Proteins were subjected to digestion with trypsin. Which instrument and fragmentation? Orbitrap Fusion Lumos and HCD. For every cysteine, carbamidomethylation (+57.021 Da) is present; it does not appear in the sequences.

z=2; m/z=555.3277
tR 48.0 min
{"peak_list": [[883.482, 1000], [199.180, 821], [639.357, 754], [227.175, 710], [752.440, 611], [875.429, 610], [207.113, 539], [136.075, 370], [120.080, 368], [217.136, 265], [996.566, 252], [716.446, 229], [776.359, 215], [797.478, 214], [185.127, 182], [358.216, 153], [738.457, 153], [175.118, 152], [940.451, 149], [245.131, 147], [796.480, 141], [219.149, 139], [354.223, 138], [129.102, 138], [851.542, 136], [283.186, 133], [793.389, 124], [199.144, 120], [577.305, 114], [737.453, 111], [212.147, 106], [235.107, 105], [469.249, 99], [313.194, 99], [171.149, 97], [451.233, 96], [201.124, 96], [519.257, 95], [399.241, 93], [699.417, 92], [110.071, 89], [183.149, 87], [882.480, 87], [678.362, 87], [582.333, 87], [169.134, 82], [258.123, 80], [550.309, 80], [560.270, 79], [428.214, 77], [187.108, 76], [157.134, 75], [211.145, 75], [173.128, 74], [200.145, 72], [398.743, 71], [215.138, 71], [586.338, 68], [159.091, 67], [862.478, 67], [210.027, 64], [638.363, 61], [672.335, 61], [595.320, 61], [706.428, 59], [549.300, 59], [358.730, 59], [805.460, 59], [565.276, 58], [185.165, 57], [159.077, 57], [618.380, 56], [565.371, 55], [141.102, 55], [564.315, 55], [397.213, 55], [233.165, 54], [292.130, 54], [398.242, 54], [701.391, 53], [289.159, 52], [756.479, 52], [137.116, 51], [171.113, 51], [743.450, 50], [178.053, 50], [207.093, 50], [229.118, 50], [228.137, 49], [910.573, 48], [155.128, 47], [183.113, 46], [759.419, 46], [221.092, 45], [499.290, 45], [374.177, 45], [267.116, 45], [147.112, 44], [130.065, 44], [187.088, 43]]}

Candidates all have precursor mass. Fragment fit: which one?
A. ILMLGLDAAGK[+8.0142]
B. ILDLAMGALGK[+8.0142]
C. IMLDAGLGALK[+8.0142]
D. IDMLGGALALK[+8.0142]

A: ILMLGLDAAGK[+8.0142].

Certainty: very strong
Fragment annotation: 137.12 is y(1)-H2O; 155.13 is y(1); 199.18 is a(2); 212.15 is y(2); 227.18 is b(2); 283.19 is y(3); 354.22 is y(4); 358.22 is b(3); 469.25 is y(5); 582.33 is y(6); 639.36 is y(7); 752.44 is y(8); 883.48 is y(9); 996.57 is y(10)